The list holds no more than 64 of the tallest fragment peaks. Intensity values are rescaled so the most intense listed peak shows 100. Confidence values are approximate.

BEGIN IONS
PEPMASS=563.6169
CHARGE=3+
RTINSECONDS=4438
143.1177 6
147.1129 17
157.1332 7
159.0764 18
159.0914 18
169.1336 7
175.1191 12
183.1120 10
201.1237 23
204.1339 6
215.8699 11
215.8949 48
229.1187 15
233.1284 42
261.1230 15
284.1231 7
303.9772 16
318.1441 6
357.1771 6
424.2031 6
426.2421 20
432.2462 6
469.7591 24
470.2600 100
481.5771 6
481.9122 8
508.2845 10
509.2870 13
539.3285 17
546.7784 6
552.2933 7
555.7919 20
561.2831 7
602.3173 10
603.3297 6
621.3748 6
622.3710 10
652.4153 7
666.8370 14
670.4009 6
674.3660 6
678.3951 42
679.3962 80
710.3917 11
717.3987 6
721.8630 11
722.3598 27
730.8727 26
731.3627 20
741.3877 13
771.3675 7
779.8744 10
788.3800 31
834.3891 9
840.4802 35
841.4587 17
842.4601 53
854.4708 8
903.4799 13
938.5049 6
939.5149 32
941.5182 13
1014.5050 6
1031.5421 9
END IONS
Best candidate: LDQETAQWLRWDK [firm, 99%]
Molecular formula: C76H113N21O23
Precursor mass error: -1.7 ppm
Backbone bonds with an ion: 8 of 12
Source protein: PGM2 protein (PGM2, A6QQ11)
Species: Bos taurus
Precursor neutral mass: 1687.829 Da
Residues the ladder does not order: T5-A6, L9-D12
Marked peaks: 147.1129 = y1, 717.3987 = y5, 903.4799 = y6, 1031.5421 = y7, 602.3173 = y9++, 666.8370 = y10++, 730.8727 = y11++, 788.3800 = y12++, 229.1187 = b2, 357.1771 = b3, 1014.5050 = y7-NH3, 721.8630 = y11-H2O++, 722.3598 = y11-NH3++, 779.8744 = y12-NH3++, 201.1237 = a2, 159.0914 = imm W
Looks chimeric with: DAPYGLSFVR (2+, m/z 562.79): 175.1191 = y1, 284.1231 = b3, 508.2845 = y4, 621.3748 = y5, 678.3951 = y6, 841.4587 = y7, 938.5049 = y8

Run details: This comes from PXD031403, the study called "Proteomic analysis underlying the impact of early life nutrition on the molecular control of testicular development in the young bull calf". Organism of origin: Bos taurus. The sample: material: testes parenchyma. The digesting enzyme was trypsin. Which instrument and fragmentation? Q Exactive and HCD.